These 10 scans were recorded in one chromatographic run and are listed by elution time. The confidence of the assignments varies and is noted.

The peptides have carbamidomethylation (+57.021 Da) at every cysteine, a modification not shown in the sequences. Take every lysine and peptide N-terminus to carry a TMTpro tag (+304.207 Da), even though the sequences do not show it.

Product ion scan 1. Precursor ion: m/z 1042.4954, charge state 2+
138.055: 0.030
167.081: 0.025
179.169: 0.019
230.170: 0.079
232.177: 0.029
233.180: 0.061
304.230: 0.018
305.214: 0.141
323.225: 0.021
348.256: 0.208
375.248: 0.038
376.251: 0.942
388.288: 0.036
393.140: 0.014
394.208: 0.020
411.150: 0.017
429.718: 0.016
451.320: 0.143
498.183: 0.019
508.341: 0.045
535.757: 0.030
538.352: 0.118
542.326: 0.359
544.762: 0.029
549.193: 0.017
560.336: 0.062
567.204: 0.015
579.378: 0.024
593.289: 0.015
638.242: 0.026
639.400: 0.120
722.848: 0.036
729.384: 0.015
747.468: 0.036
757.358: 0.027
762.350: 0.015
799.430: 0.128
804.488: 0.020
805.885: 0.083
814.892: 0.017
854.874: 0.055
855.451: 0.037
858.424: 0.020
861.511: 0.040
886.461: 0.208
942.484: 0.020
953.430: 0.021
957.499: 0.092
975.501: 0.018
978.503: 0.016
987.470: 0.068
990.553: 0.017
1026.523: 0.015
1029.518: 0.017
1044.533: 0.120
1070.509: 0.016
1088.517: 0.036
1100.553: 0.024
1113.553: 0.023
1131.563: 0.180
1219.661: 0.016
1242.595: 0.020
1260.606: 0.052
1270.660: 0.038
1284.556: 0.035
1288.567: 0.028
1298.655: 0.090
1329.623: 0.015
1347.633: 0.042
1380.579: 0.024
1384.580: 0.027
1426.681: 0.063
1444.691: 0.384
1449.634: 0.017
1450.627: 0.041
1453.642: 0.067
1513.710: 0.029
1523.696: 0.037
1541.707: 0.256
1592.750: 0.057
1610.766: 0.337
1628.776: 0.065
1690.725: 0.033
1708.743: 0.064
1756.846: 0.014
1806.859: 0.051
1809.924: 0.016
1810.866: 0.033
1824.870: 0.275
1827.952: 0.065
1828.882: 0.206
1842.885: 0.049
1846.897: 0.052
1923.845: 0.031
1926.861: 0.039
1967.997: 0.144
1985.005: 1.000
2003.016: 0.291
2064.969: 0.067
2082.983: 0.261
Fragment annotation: 305.214 (cleaved tag) | 348.256 (a1) | 376.251 (b1) | 451.320 (y1) | 538.352 (y2) | 542.326 (b3-H3PO4) | 639.400 (y3) | 722.848 (y11 2+) | 757.358 (y12-H3PO4 2+) | 799.430 (y4) | 805.885 (y13-H3PO4 2+) | 854.874 (y13 2+) | 855.451 (b6-H3PO4) | 886.461 (y5) | 942.484 (b7-H3PO4) | 953.430 (b6) | 957.499 (y6) | 1026.523 (y7-H2O) | 1029.518 (b8-H3PO4) | 1044.533 (y7) | 1100.553 (b9-H3PO4) | 1113.553 (y8-H2O) | 1131.563 (y8) | 1242.595 (y9-H2O) | 1260.606 (y9) | 1329.623 (y10-H2O) | 1347.633 (y10) | 1426.681 (y11-H2O) | 1444.691 (y11) | 1513.710 (y12-H3PO4) | 1610.766 (y13-H3PO4) | 1690.725 (y13-H2O) | 1708.743 (y13)
Peptide: APS(ph)PSESSASCTSK 0.95
Calculated mass: 2082.9790 Da
Precursor error: -1.3 ppm
Order taken from the database: P2-S3

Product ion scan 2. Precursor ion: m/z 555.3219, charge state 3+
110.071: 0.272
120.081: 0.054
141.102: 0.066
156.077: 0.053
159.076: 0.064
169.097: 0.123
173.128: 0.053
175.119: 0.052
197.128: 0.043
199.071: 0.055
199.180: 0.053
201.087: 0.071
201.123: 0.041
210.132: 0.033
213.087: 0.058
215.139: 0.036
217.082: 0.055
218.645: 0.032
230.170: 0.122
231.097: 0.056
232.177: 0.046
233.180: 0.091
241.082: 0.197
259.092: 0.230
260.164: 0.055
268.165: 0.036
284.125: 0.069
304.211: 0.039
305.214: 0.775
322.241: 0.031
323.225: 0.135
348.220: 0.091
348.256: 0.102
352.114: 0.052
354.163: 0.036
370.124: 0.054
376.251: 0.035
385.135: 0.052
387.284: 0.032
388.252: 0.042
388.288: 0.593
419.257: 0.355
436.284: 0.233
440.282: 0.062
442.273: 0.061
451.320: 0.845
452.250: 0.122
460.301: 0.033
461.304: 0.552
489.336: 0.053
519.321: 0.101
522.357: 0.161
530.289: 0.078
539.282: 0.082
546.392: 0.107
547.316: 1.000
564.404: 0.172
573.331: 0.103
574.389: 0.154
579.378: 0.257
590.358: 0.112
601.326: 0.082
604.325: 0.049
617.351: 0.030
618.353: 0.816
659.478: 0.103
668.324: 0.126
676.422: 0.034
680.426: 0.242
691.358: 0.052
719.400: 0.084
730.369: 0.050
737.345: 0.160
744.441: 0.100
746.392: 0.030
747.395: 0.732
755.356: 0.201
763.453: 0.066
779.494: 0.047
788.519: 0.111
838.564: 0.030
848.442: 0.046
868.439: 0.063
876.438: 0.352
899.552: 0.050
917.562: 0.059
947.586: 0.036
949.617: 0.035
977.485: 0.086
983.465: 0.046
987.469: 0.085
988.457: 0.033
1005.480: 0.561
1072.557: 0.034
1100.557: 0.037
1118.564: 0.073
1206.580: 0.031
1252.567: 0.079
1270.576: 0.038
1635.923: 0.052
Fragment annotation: no assignments
Peptide: no reliable match

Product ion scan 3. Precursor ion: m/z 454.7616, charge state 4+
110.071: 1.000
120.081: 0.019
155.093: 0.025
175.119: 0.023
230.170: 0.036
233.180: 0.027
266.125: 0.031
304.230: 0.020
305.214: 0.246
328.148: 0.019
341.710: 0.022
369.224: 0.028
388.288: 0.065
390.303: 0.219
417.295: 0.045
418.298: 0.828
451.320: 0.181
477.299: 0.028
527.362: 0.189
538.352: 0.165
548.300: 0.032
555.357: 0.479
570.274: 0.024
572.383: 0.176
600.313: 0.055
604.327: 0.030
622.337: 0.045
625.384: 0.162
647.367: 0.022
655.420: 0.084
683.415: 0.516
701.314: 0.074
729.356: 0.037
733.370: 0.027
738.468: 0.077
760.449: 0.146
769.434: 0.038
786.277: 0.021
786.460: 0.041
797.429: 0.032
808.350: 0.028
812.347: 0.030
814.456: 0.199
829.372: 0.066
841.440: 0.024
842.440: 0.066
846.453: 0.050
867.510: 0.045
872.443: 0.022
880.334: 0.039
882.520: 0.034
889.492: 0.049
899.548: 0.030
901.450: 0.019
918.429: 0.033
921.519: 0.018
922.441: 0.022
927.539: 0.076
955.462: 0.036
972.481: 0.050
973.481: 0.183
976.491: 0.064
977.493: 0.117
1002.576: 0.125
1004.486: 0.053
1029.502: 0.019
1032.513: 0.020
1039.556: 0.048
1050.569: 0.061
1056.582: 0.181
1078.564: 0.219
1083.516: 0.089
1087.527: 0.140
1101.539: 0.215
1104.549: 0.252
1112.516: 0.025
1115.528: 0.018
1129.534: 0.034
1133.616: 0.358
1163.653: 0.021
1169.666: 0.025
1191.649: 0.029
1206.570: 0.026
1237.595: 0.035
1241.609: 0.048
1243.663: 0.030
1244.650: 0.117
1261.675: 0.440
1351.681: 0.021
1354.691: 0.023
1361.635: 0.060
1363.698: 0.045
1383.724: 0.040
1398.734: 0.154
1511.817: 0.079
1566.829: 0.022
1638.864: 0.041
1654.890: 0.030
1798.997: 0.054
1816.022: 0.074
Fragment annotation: 110.071 (imm H) | 266.125 (int. HQ) | 305.214 (cleaved tag) | 390.303 (a1) | 418.298 (b1) | 451.320 (y1) | 527.362 (a2) | 538.352 (y2) | 555.357 (b2) | 622.337 (y8-H2O 2+) | 625.384 (y3) | 655.420 (a3) | 683.415 (b3) | 738.468 (y4) | 786.460 (a4) | 797.429 (b4-NH3) | 814.456 (b4) | 889.492 (y5) | 899.548 (a5) | 927.539 (b5) | 1002.576 (y6) | 1050.569 (a6) | 1078.564 (b6) | 1133.616 (y7) | 1163.653 (a7) | 1191.649 (b7) | 1243.663 (y8-H2O) | 1244.650 (y8-NH3) | 1261.675 (y8) | 1398.734 (y9) | 1816.022 (prec)
Peptide: LHQMIELSSK plus a sodium ion in place of a proton (+21.982 Da), site not determined 0.90

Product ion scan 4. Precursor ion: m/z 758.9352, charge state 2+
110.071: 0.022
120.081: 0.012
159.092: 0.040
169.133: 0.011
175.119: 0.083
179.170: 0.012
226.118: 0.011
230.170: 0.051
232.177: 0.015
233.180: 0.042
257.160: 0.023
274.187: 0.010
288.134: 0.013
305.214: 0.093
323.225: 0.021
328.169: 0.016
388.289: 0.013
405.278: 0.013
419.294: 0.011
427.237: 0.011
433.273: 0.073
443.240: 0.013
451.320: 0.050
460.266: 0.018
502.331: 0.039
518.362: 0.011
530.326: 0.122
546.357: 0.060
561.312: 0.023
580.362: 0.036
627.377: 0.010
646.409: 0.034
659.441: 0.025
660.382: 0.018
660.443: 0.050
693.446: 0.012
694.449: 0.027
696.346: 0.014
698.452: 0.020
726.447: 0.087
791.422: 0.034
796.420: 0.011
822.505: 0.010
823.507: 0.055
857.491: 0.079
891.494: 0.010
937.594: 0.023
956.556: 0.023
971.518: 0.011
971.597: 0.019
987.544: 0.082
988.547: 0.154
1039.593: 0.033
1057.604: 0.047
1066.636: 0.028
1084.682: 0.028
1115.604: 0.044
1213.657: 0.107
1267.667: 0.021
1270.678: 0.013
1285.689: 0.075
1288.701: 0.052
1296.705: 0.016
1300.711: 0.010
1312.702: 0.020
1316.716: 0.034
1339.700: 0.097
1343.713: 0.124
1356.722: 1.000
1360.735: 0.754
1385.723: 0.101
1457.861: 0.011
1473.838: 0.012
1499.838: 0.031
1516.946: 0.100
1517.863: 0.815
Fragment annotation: 159.092 (imm W) | 175.119 (y1) | 257.160 (y2-NH3) | 274.187 (y2) | 305.214 (cleaved tag) | 443.240 (y3-NH3) | 460.266 (y3) | 502.331 (a2) | 530.326 (b2) | 561.312 (y4) | 627.377 (b3) | 660.382 (y5) | 698.452 (a4) | 726.447 (b4) | 791.422 (y6) | 857.491 (b5) | 956.556 (b6) | 987.544 (y8) | 1039.593 (b7-H2O) | 1057.604 (b7) | 1115.604 (y9)
Peptide: PQPVMVTWVR 0.99
Calculated mass: 1515.8556 Da
Precursor error: +0.1 ppm
Order taken from the database: none

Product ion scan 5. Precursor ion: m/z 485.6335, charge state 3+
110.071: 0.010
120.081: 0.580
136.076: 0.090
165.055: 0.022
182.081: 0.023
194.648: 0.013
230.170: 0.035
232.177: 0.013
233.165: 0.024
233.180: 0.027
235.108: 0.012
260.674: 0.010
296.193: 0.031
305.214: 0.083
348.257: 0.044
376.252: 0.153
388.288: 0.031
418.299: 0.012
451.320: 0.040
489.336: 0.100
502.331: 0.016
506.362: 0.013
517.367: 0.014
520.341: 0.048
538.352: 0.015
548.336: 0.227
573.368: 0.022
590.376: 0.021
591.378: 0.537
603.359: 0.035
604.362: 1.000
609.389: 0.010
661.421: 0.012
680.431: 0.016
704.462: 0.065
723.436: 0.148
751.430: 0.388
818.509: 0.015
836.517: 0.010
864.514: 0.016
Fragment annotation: 120.081 (imm F) | 260.674 (y2 2+) | 296.193 (y3 2+) | 305.214 (cleaved tag) | 348.257 (a1) | 376.252 (b1) | 451.320 (y1) | 489.336 (b2) | 502.331 (y2-H2O) | 520.341 (y2) | 573.368 (y3-H2O) | 591.378 (y3) | 604.362 (b3) | 704.462 (y4) | 723.436 (a4) | 751.430 (b4) | 836.517 (a5) | 864.514 (b5)
Peptide: ALDFIAS(-h2o)K 0.90
Calculated mass: 1453.8790 Da
Precursor error: -0.2 ppm
Order taken from the database: none

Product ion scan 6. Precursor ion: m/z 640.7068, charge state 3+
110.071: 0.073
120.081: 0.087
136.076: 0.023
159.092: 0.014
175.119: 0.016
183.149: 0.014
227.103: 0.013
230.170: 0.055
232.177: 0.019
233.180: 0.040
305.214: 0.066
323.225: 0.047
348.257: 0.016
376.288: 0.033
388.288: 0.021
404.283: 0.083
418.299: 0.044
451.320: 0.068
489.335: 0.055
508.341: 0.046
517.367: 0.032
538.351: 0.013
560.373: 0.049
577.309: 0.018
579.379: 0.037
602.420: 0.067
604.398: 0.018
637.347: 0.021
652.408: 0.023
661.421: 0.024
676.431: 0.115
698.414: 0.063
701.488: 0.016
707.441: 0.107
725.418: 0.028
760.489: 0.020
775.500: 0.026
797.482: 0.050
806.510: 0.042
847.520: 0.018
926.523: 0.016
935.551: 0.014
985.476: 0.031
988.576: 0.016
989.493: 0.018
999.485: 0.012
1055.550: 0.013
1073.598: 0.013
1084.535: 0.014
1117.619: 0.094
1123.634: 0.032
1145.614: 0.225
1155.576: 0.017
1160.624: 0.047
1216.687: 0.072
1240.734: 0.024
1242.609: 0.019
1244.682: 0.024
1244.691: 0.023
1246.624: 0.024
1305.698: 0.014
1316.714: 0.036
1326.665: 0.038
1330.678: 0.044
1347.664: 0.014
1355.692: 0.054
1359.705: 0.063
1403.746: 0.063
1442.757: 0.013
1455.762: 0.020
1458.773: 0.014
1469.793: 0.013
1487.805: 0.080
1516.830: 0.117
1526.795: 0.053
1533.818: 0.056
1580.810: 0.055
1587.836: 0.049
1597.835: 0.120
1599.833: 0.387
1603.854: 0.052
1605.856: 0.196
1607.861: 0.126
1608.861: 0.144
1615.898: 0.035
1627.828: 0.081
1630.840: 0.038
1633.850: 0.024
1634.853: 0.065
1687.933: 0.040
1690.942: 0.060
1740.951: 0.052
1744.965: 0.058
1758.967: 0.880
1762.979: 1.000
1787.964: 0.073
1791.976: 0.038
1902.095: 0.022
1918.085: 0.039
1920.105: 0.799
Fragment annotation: 120.081 (imm F) | 305.214 (cleaved tag) | 376.288 (a1) | 404.283 (b1) | 451.320 (y1) | 508.341 (y2) | 517.367 (b2) | 579.379 (y3) | 604.398 (b3) | 661.421 (b4) | 676.431 (y4) | 760.489 (b5) | 775.500 (y5) | 847.520 (b6) | 926.523 (y6) | 1073.598 (y7) | 1117.619 (a8) | 1145.614 (b8) | 1160.624 (y8) | 1216.687 (a9) | 1244.682 (b9) | 1316.714 (y10) | 1403.746 (y11) | 1469.793 (b12) | 1516.830 (y12) | 1920.105 (prec)
Peptide: VLSGVSFEVPAGK with a sodium ion in place of a proton (+21.982 Da) (unlocalised) 0.90

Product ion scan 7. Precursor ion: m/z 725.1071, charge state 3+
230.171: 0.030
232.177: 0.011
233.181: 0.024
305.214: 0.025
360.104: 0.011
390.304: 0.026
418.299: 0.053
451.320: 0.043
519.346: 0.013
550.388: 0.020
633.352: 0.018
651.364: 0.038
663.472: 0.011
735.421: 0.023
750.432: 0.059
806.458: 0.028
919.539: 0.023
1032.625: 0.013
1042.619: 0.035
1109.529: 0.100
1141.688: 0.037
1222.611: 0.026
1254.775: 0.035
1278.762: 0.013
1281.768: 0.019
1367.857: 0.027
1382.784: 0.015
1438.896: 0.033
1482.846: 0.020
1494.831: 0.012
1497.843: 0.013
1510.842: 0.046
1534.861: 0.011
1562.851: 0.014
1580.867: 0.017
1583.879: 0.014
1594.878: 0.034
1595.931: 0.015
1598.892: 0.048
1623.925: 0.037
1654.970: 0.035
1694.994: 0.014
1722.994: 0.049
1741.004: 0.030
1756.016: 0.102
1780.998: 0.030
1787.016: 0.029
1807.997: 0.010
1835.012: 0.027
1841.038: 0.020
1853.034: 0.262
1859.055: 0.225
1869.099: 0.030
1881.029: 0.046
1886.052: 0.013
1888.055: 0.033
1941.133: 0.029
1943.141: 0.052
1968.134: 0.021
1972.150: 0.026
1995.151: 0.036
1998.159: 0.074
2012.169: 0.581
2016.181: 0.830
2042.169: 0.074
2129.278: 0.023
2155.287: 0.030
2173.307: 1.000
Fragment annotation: no assignments
Peptide: none found

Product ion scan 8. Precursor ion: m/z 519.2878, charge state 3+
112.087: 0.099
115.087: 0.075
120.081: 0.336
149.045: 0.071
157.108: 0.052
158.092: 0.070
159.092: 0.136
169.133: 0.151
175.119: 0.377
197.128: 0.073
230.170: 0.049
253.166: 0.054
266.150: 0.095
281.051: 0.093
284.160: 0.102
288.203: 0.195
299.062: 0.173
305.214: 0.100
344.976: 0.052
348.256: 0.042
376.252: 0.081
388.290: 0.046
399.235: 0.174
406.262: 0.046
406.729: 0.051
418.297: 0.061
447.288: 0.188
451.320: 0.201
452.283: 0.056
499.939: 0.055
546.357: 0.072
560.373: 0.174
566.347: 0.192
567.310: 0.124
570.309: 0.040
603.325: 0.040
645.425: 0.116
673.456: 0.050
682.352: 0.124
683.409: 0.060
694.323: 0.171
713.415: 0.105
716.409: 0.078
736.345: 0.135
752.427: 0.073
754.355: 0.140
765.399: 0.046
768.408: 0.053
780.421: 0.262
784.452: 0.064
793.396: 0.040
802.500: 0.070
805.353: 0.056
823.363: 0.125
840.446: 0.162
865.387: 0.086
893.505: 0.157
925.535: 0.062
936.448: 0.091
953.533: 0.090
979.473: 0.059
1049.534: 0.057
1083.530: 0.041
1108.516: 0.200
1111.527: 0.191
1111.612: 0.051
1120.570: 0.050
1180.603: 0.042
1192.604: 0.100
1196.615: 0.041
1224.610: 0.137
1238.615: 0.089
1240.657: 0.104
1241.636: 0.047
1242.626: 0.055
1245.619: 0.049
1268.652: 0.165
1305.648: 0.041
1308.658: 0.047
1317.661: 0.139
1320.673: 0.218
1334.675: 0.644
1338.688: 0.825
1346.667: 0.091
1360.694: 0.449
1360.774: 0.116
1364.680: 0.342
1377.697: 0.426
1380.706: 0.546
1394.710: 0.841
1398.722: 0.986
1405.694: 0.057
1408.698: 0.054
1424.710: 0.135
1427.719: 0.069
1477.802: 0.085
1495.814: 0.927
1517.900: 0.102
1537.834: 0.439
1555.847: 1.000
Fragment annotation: 112.087 (imm R-NH3) | 157.108 (y1-H2O) | 158.092 (y1-NH3) | 159.092 (imm W) | 175.119 (y1) | 288.203 (y2) | 305.214 (cleaved tag) | 348.256 (a1) | 376.252 (b1) | 399.235 (y3-H2O) | 447.288 (b2) | 560.373 (b3) | 603.325 (y4) | 673.456 (b4) | 716.409 (y5) | 840.446 (b5) | 865.387 (y6-H2O) | 925.535 (a6) | 953.533 (b6) | 1180.603 (y9) | 1240.657 (a8) | 1268.652 (b8) | 1555.847 (prec)
Peptide: AALLELWELR + a calcium ion in place of two protons (+37.947 Da) (site open) 0.40; else another sequence or form 0.60

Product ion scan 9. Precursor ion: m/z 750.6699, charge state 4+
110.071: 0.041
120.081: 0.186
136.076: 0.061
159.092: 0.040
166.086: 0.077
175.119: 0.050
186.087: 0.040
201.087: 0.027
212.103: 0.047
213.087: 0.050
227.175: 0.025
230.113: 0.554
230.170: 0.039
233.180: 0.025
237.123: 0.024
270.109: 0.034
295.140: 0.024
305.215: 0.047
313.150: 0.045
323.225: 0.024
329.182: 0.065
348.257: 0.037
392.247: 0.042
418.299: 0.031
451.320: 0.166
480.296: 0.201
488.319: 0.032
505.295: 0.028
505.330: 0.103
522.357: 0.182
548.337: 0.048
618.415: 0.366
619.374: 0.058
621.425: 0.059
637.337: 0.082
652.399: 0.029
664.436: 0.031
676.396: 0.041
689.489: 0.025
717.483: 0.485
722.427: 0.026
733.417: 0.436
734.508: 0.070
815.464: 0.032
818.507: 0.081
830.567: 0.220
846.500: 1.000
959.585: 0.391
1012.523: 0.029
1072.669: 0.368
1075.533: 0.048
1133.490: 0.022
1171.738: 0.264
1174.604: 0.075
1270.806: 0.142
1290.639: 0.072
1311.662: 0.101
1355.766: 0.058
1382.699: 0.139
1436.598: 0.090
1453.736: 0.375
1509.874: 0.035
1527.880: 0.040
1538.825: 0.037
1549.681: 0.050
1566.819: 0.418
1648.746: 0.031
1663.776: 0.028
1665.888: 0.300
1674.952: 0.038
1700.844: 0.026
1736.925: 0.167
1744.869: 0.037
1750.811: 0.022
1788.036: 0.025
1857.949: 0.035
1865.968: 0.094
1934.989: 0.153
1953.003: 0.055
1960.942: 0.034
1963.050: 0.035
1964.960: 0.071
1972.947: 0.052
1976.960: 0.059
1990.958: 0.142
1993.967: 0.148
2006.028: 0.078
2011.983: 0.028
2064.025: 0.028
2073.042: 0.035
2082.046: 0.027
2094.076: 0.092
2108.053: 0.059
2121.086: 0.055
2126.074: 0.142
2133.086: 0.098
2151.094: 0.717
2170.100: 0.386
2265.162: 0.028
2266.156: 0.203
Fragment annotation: 295.140 (int. PNT-H2O) | 305.215 (cleaved tag) | 313.150 (int. PNT) | 329.182 (int. NTL) | 392.247 (b1) | 451.320 (y1) | 505.330 (b2) | 522.357 (y2) | 618.415 (b3) | 621.425 (y3) | 689.489 (a4) | 717.483 (b4) | 734.508 (y4) | 830.567 (b5) | 1744.869 (y14) | 1857.949 (y15) | 1963.050 (b16) | 2073.042 (y17) | 2170.100 (y18) | 2265.162 (y19-H2O) | 2266.156 (b19)
Peptide: SLLVIPNTLAVNAAQDSTDLVAK plus a calcium ion in place of two protons (+37.947 Da), site not determined 0.90

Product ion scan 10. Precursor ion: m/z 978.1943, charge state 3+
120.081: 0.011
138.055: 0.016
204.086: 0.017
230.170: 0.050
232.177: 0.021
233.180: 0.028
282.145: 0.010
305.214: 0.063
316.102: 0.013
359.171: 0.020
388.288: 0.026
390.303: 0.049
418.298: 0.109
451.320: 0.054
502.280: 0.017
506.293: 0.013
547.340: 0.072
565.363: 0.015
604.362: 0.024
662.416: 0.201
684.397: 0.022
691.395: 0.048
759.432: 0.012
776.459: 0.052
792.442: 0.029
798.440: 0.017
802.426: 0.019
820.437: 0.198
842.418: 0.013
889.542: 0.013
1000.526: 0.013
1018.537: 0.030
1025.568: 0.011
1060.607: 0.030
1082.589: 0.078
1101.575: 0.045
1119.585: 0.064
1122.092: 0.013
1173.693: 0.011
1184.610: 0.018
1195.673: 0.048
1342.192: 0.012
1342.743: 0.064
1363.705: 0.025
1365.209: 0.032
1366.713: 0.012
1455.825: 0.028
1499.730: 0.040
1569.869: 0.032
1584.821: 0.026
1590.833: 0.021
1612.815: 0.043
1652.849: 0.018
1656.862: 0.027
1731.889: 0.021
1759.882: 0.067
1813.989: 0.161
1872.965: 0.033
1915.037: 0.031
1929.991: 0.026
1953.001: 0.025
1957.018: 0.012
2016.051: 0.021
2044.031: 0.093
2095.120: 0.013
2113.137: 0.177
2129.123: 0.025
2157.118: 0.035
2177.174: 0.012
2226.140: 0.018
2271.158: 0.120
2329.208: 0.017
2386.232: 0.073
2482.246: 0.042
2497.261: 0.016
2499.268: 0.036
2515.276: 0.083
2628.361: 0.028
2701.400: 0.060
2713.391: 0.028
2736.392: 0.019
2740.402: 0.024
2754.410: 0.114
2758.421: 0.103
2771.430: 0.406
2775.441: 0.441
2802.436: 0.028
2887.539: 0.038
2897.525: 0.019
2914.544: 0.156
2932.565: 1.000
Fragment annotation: no assignments
Peptide: unidentified

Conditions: Organism: Rattus norvegicus. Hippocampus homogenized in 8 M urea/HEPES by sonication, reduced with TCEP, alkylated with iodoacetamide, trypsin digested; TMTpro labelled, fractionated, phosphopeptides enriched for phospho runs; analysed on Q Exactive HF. Sample conditions: material: hippocampus; time: aged (70 weeks old at start); tmt mix: ethanol gavage and water gavage rats; fraction: 14. enzyme=trypsin. Spectra were acquired on Q Exactive HF.